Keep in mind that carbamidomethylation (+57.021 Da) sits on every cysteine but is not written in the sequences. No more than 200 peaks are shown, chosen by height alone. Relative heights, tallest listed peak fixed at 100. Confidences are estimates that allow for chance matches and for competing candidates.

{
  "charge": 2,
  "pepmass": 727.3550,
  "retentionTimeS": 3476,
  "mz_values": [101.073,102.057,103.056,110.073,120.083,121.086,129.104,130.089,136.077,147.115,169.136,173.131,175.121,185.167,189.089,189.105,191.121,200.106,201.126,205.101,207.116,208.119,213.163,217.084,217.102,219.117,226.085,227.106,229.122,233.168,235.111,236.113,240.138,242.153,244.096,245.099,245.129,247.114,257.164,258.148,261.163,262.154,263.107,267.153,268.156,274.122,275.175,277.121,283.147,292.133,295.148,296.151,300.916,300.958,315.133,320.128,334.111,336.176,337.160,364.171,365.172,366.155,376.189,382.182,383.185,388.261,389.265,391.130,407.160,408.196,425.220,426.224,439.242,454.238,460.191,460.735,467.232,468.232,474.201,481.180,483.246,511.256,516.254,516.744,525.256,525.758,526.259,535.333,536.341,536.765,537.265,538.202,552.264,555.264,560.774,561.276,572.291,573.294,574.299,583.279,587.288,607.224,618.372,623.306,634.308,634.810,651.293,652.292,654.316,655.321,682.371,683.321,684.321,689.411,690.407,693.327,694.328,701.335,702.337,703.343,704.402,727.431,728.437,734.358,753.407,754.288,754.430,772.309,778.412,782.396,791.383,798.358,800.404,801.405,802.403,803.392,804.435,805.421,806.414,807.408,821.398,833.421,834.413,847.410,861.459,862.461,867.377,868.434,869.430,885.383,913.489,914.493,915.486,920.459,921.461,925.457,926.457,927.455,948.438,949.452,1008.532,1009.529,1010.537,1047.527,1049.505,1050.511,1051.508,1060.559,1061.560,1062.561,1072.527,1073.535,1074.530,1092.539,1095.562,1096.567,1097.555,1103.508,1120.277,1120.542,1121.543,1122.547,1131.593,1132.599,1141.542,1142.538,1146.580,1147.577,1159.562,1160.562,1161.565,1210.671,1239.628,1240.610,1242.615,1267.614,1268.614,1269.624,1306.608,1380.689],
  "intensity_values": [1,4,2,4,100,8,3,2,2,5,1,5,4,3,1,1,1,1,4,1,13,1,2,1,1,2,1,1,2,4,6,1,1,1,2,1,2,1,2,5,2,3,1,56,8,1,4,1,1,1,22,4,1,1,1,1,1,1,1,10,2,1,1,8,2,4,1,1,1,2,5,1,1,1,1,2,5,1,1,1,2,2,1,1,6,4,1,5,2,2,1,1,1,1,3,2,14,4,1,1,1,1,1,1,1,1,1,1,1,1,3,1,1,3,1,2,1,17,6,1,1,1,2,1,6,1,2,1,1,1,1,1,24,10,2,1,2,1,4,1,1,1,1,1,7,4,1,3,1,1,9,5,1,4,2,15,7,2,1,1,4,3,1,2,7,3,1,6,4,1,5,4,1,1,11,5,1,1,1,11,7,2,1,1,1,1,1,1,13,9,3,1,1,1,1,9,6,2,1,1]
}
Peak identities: 101.073 (imm. Q), 120.083 (imm. F), 121.086 (imm. F isotope), 129.104 (y(1)-H2O), 130.089 (y(1)-NH3), 147.115 (y(1)), 205.101 (internal-FG), 207.116 (internal-FS-CO), 208.119 (internal-FS-CO isotope), 233.168 (internal-FL-CO), 235.111 (internal-FS), 236.113 (internal-FS isotope), 242.153 (internal-LQ), 244.096 (internal-GDA), 245.099 (internal-GDA isotope), 257.164 (y(2)-H2O), 258.148 (y(2)-NH3), 261.163 (internal-FL), 267.153 (a(2)), 268.156 (a(2) isotope), 274.122 (internal-SFG-H2O), 275.175 (y(2)), 292.133 (internal-SFG), 295.148 (b(2)), 296.151 (b(2) isotope), 320.128 (internal-FGD), 334.111 (internal-DAM(ox)), 364.171 (b(3)-H2O), 365.172 (b(3)-H2O isotope), 366.155 (internal-AM(ox)F), 382.182 (b(3)), 383.185 (b(3) isotope), 388.261 (y(3)), 389.265 (y(3) isotope), 407.160 (internal-SFGD), 481.180 (internal-DAM(ox)F), 535.333 (y(4)), 536.341 (y(4) isotope), 536.765 (y(9) 2+), 537.265 (y(9) 2+ isotope), 618.372 (y(5)-CH4SO), 682.371 (y(5)), 689.411 (y(6)-CH4SO), 753.407 (y(6)), 804.435 (y(7)-CH4SO), 861.459 (y(8)-CH4SO), 862.461 (y(8)-CH4SO isotope), 868.434 (y(7)), 869.430 (y(7) isotope), 925.457 (y(8)), 926.457 (y(8) isotope), 927.455 (y(8) 2nd isotope), 1008.532 (y(9)-CH4SO), 1009.529 (y(9)-CH4SO isotope), 1010.537 (y(9)-CH4SO 2nd isotope), 1072.527 (y(9)), 1073.535 (y(9) isotope), 1074.530 (y(9) 2nd isotope), 1095.562 (y(10)-CH4SO), 1096.567 (y(10)-CH4SO isotope), 1141.542 (y(10)-H2O), 1142.538 (y(10)-H2O isotope), 1159.562 (y(10)), 1160.562 (y(10) isotope), 1161.565 (y(10) 2nd isotope)
Leading candidate: FFSFGDAM(ox)FLQK
Confidence in the match: 0.99
Next best: none
Molecular formula: C70H96N14O18S
Calculated mass: 1452.6748 Da
Precursor error: +14.2 ppm
Backbone bonds with an ion: 10 of 11
Measured neutral mass: 1452.695 Da
Probable second peptide in the scan: SELHPEINEAFIVEFYSR/3 at m/z 727.37, with 175.121 (y(1)), 217.084 (b(2)), 262.154 (y(2)), 425.220 (y(3)), 467.232 (b(4)), 572.291 (y(4)), 693.327 (b(6)), 701.335 (y(5)), 800.404 (y(6)), 806.414 (b(7)), 913.489 (y(7)), 920.459 (b(8)), 1049.505 (b(9)), 1060.559 (y(8)), 1120.542 (b(10)), 1131.593 (y(9)), 1267.614 (b(11))

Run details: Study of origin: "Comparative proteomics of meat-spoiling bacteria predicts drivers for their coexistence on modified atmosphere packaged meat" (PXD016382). Sample conditions: material: bacterial cells; medium: meat simulation medium; time: exponential growth phase. Protein cleavage by trypsin. The instrument in this experiment was Q Exactive HF-X; ions were fragmented by HCD.